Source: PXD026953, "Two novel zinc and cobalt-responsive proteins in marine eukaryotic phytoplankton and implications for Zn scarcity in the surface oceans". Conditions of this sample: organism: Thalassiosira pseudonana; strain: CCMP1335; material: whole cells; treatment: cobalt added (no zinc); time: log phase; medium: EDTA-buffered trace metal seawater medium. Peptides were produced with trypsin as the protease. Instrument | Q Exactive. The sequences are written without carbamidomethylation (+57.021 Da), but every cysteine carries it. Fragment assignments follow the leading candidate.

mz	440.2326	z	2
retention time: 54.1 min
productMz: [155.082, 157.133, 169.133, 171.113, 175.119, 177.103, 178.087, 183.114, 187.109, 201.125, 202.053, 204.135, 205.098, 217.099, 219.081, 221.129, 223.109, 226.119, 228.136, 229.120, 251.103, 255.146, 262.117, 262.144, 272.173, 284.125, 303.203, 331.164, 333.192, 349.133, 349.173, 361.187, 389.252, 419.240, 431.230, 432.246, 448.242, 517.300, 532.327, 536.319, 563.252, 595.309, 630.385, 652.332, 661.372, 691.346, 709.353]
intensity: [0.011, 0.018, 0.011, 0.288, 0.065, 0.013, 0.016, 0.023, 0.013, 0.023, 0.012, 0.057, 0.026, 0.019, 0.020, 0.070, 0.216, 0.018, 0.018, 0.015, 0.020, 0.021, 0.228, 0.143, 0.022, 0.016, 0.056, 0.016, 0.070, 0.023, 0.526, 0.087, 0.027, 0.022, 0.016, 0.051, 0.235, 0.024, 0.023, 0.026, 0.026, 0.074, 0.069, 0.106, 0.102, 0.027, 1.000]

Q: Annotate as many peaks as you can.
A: 349.17 (y3 +SDK), 448.24 (y4 +V), 595.31 (y5 +F), 652.33 (y6 +G), 709.35 (y7 +G), 171.11 (b2 +GL), 228.14 (b3 +G), 331.16 (y3-H2O), 691.35 (y7-H2O), 431.23 (precursor-H2O 2+), 177.10 (int GF-CO), 187.11 (int VS), 205.10 (int GF), 262.12 (int GGF), 361.19 (int GGFV)

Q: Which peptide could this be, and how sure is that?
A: {"GLGGFVSDK": 0.99}

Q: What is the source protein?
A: Nitrate/nitrite transporter (NRT2, B5YNF5, Thalassiosira pseudonana), residues 314 to 322.

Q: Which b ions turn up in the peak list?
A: b2 and b3.

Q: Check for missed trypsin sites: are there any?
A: No site was missed.